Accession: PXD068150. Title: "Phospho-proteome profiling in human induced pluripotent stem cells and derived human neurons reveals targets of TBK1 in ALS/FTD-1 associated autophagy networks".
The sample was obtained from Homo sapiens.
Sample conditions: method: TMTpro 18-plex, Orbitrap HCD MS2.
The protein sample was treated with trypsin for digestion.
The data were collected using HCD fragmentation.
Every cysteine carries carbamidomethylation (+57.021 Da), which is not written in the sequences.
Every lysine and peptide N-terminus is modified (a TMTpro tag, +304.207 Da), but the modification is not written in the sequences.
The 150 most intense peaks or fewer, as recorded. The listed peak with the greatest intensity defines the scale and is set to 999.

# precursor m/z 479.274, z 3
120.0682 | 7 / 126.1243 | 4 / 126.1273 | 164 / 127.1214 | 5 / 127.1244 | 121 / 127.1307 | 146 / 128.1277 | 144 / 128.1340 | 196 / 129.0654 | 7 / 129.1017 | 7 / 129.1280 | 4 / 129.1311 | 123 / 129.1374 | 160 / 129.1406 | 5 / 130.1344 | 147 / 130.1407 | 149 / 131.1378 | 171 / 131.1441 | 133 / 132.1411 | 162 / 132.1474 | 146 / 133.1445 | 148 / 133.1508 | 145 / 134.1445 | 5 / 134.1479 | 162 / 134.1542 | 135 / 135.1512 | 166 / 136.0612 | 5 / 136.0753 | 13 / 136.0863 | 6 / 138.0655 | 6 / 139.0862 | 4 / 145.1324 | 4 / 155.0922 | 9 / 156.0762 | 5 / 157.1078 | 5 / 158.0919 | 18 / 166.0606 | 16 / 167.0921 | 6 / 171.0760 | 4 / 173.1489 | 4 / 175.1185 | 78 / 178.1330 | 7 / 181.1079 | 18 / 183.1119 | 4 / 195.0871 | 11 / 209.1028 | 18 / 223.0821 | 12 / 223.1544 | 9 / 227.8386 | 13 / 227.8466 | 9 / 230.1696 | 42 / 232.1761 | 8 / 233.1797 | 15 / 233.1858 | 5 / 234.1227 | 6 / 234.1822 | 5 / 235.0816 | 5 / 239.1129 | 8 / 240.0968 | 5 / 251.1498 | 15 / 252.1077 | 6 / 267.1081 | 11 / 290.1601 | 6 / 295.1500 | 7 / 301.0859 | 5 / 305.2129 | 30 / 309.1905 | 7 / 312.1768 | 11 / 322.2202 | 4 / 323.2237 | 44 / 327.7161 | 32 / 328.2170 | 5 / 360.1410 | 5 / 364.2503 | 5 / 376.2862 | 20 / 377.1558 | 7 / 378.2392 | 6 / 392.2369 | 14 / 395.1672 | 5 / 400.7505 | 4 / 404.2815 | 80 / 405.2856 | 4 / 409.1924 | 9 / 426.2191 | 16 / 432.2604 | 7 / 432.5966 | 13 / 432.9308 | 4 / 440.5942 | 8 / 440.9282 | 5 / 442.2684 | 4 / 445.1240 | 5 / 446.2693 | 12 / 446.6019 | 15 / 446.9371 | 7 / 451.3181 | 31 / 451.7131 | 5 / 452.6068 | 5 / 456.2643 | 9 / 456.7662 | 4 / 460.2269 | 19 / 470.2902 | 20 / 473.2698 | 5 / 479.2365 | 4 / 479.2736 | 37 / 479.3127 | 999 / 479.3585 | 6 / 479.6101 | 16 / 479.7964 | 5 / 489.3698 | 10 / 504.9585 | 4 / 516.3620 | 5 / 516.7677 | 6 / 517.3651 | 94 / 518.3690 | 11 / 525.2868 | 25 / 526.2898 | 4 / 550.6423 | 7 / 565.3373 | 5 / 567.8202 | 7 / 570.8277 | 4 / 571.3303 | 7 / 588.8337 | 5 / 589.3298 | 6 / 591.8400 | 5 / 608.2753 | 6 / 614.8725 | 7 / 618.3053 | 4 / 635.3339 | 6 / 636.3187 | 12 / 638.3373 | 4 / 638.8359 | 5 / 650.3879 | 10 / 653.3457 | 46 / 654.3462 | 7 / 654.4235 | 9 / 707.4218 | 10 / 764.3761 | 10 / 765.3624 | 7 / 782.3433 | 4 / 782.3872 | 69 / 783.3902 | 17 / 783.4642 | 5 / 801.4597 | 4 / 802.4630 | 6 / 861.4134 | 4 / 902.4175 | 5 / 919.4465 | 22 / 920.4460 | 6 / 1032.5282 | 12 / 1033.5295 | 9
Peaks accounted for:
175.1185: y1
312.1768: y2
426.2191: y3
525.2868: y4
653.3457: y5
782.3872: y6
919.4465: y7
460.2269: y7^2
1032.5282: y8
516.7677: y8^2
404.2815: b1
517.3651: b2
654.4235: b3
327.7161: b3^2
783.4642: b4
392.2369: b4^2
456.2643: b5^2
157.1078: y1-H2O
158.0919: y1-NH3
295.1500: y2-NH3
409.1924: y3-NH3
636.3187: y5-NH3
764.3761: y6-H2O
765.3624: y6-NH3
902.4175: y7-NH3
451.7131: y7-NH3^2
376.2862: a1
489.3698: a2
473.2698: p-H2O^3
479.2736: p^3
223.1544: internal-IH-CO
239.1129: internal-HE-CO
251.1498: internal-IH
252.1077: internal-NH
267.1081: internal-HE
377.1558: internal-HEQ-H2O
395.1672: internal-HEQ
479.2365: internal-QVNH
305.2129: tag ion
126.1243: reporter
126.1273: reporter
127.1214: reporter
127.1244: reporter
127.1307: reporter
128.1277: reporter
128.1340: reporter
129.1280: reporter
129.1311: reporter
129.1374: reporter
129.1406: reporter
130.1344: reporter
130.1407: reporter
131.1378: reporter
131.1441: reporter
132.1411: reporter
132.1474: reporter
133.1445: reporter
133.1508: reporter
134.1445: reporter
134.1479: reporter
134.1542: reporter
135.1512: reporter
328.2170: b3^2 isotope
405.2856: b1 isotope
456.7662: b5^2 isotope
479.6101: p^3 isotope
518.3690: b2 isotope
526.2898: y4 isotope
654.3462: y5 isotope
783.3902: y6 isotope
920.4460: y7 isotope
1033.5295: y8 isotope
Candidates:
#1 VIHEQVNHR - 0.99
Chemical formula: C56[13C]7H103N19[15N]2O17
Calculated monoisotopic mass: 1434.8016 Da
Bond coverage: 8 of 8
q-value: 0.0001
Source protein: DNA topoisomerase 2-alpha (TOP2A, P11388)
Position in protein: 288-296
Observed mass: 1434.800 Da
Stretches of unproven order: none